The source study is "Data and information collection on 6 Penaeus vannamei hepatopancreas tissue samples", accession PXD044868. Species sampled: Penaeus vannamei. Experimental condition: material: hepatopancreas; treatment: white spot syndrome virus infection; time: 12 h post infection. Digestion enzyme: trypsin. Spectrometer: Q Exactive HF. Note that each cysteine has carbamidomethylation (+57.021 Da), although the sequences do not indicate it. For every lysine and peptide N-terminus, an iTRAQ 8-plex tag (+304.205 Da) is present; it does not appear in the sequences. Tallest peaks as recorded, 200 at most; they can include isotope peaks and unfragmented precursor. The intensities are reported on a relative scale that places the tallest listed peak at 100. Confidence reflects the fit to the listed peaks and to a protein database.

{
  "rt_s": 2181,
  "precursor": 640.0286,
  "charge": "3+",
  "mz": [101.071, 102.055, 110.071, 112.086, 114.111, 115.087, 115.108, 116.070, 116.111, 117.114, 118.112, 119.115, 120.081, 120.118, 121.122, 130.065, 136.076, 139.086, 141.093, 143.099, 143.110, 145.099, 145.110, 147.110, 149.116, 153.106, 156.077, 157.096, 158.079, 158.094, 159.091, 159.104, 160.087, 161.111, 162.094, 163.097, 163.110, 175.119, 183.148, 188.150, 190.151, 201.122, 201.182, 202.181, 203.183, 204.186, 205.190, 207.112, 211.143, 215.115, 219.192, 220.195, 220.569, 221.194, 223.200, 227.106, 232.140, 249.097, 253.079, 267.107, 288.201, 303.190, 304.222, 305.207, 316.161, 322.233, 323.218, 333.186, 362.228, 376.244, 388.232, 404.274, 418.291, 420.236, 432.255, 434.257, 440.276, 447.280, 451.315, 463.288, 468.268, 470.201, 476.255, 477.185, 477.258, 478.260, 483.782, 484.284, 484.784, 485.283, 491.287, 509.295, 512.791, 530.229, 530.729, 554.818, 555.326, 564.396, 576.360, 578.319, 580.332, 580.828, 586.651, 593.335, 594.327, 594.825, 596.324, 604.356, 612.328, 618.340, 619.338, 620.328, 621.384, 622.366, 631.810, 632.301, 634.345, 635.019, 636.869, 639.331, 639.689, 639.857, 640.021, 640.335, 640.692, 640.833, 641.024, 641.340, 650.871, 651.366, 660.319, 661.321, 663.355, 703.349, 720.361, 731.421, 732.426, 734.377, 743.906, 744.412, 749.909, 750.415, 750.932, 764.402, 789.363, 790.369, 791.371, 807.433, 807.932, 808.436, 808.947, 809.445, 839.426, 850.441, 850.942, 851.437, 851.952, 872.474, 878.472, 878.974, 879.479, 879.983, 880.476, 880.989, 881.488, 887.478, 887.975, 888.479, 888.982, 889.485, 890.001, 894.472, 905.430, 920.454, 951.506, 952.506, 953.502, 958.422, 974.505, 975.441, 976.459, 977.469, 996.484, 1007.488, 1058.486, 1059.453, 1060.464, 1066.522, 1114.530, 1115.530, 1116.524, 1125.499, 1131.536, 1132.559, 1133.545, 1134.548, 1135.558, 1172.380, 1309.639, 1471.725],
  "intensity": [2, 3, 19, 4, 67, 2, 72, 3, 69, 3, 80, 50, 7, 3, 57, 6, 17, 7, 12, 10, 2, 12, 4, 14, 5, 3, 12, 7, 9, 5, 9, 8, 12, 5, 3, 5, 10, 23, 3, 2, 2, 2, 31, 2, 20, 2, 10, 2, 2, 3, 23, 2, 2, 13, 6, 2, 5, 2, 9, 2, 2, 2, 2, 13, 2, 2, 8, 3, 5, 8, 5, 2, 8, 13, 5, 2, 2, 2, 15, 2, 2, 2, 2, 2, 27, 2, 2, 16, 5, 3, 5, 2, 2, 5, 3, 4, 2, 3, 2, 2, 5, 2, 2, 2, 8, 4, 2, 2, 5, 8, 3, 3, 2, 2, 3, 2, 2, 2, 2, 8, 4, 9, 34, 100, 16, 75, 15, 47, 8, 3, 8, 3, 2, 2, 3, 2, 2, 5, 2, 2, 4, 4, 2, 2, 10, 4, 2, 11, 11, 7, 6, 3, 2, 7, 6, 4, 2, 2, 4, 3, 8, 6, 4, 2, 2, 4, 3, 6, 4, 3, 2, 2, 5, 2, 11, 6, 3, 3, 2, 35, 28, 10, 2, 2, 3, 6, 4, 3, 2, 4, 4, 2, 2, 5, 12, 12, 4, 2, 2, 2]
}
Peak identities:
112.086: R-NH3 immonium
114.111: tag reporter
115.108: tag reporter
116.111: tag reporter
117.114: tag reporter
118.112: tag reporter
119.115: tag reporter
120.118: tag reporter
121.122: tag reporter
136.076: Y immonium
158.094: y1-NH3+
159.091: W immonium
175.119: y1+
215.115: y2-NH3+
232.140: y2+
316.161: y3-NH3+
333.186: y3+
420.236: b1+
432.255: y4+
476.255: y8++
484.284: b3++
484.784: b3++ M+1
485.283: b3++ M+2
512.791: b4++
594.327: b5++
594.825: b5++ M+1
618.340: y5+
619.338: y5+ M+1
634.345: p-NH3+++
640.021: p+++
650.871: b6++
731.421: y6+
732.426: y6+ M+1
743.906: b7++
744.412: b7++ M+1
749.909: y10++
750.415: y10++ M+1
872.474: b10++
894.472: y7+
951.506: y8+
952.506: y8+ M+1
953.502: y8+ M+2
1066.522: y9+
Proposed peptide: DKDGYIWVTGR - 0.99
Elemental formula: C73[13C]14H136N22[15N]2O24
Bonds covered: 10 of 10
From protein: acetate--CoA ligase (C7M84_015937, A0A3R7M3A5)
Protein positions: 585-595
Order not fixed by the main ion series: none